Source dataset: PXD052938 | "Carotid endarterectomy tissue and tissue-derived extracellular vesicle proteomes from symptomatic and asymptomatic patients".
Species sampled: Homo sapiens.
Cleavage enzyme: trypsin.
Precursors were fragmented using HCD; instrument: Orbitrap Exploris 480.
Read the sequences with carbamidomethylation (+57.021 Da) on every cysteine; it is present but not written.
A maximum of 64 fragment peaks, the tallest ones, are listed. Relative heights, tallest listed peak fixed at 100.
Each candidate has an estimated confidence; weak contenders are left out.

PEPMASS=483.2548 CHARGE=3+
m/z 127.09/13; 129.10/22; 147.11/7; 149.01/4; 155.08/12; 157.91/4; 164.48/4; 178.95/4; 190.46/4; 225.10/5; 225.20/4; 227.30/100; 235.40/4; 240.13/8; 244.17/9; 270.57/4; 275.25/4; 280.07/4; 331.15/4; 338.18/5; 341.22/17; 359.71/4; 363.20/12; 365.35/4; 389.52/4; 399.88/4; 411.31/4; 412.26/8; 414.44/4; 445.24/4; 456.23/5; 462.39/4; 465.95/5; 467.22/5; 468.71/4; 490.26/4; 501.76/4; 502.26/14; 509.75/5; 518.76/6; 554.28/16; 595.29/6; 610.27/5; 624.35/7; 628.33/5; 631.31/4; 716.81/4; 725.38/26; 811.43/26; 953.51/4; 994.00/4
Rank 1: HSLEQKPTDAPPK
Confidence: almost certain, 99%
Competing matches: none
Modifications: none | Formula: C63H102N18O21 | Precursor error: -2.8 ppm | Explained intensity: 34% | Bond coverage: 10 of 12 | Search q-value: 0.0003 | Protein: HLA class II histocompatibility antigen gamma chain (CD74, P04233) | Location: 196-208 | Neutral mass: 1446.743 Da | Residues the ladder does not order: H1-S2, T8-D9
Assignments:
m/z 127.09/13 [?]; 129.10/22 [y1-H2O]; 147.11/7 [y1]; 149.01/4 [?]; 155.08/12 [?]; 157.91/4 [?]; 164.48/4 [?]; 178.95/4 [?]; 190.46/4 [?]; 225.10/5 [b2]; 225.20/4 [?]; 227.30/100 [?]; 235.40/4 [?]; 240.13/8 [?]; 244.17/9 [y2]; 270.57/4 [?]; 275.25/4 [?]; 280.07/4 [?]; 331.15/4 [?]; 338.18/5 [b3]; 341.22/17 [y3]; 359.71/4 [?]; 363.20/12 [y7^2]; 365.35/4 [?]; 389.52/4 [?]; 399.88/4 [?]; 411.31/4 [?]; 412.26/8 [y4]; 414.44/4 [?]; 445.24/4 [?]; 456.23/5 [?]; 462.39/4 [?]; 465.95/5 [?]; 467.22/5 [b4]; 468.71/4 [?]; 490.26/4 [?]; 501.76/4 [?]; 502.26/14 [?]; 509.75/5 [b9-H2O^2]; 518.76/6 [b9^2]; 554.28/16 [b10^2]; 595.29/6 [b5]; 610.27/5 [?]; 624.35/7 [?]; 628.33/5 [y6]; 631.31/4 [?]; 716.81/4 [?]; 725.38/26 [y7]; 811.43/26 [?]; 953.51/4 [?]; 994.00/4 [?]